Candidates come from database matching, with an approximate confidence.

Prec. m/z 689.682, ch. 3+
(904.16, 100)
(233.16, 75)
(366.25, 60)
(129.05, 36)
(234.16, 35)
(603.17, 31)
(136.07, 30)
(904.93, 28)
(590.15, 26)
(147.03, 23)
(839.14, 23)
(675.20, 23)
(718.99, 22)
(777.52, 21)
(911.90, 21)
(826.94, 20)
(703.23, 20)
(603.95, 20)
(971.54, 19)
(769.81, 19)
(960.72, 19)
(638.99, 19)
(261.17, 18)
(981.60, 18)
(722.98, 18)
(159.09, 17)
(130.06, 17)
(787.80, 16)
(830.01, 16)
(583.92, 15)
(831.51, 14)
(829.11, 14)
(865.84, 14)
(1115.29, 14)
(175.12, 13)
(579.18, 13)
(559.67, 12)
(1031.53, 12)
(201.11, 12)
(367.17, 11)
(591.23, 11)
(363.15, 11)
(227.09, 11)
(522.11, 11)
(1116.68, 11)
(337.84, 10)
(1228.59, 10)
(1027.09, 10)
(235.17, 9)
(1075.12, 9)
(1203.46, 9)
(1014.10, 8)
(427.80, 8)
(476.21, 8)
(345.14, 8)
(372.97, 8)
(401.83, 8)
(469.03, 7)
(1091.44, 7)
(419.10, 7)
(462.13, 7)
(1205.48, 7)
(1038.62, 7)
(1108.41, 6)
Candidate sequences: {"FIGPDTHAIHAMGDKIESK": "99%"}
Molecular formula: C91H143N25O28S
Explained intensity: 40%
Observed mass: 2066.024 Da
Peak assignments: 129.05 y1-H2O | 147.03 y1 | 233.16 a2 | 261.17 b2 | 363.15 y3 | 476.21 y4 | 583.92 y16³⁺ | 603.17 y17³⁺ or a6 | 675.20 b13²⁺ | 718.99 y13²⁺ | 769.81 y14²⁺ | 826.94 y15²⁺ | 839.14 b8 | 904.16 y17²⁺ | 960.72 b18²⁺ or y18²⁺ | 1115.29 y10 | 1228.59 y11

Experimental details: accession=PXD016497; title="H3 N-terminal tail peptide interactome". The material is from Xenopus laevis. Sample conditions: material: egg extract; extract: biotinylated H3.3 N-terminal tail peptide pull-down, streptavidin beads. Proteins were cut into peptides with trypsin. How were the spectra acquired? On Orbitrap Fusion, using HCD. MS2 resolution: low (0.5 m/z tolerance).